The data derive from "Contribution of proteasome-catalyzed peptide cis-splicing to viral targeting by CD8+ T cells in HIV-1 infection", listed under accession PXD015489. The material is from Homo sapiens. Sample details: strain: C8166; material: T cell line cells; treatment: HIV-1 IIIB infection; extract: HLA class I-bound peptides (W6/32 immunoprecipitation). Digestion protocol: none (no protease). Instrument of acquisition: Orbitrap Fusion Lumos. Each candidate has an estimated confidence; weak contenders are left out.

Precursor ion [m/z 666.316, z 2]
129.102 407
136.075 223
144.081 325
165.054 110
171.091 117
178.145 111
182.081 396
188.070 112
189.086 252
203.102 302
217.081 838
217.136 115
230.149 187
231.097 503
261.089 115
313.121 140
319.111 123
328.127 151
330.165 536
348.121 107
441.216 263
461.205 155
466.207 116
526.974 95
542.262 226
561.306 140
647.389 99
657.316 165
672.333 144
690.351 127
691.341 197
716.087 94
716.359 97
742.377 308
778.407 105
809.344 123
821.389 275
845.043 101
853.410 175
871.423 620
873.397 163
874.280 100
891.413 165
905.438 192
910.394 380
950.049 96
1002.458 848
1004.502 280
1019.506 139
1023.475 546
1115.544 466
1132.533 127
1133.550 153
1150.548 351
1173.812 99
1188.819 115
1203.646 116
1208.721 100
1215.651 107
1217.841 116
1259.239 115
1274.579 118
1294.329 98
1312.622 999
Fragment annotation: y1 (182.081), y2 (313.121), y3 (441.216), y4 (542.262), y6 (742.377), y7 (871.423), y8 (1002.458), y9 (1115.544), b2 (217.081), b3 (330.165), b4 (461.205), b8 (891.413), b9 (1019.506), b10 (1150.548), y7-18 (853.410), b8-18 (873.397), b10-18 (1132.533), a2 (189.086), internal TK (230.149), internal ME (261.089), internal MES (348.121), imm Y (136.075)
Peptide: SEIMESLTKMY
Posterior probability: 99%
PTMs: none
Formula: C57H94N12O20S2
Monoisotopic mass: 1330.6149 Da
Explained intensity: 46%
Cleavages seen: 8 of 10
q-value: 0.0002
Measured neutral mass: 1330.617 Da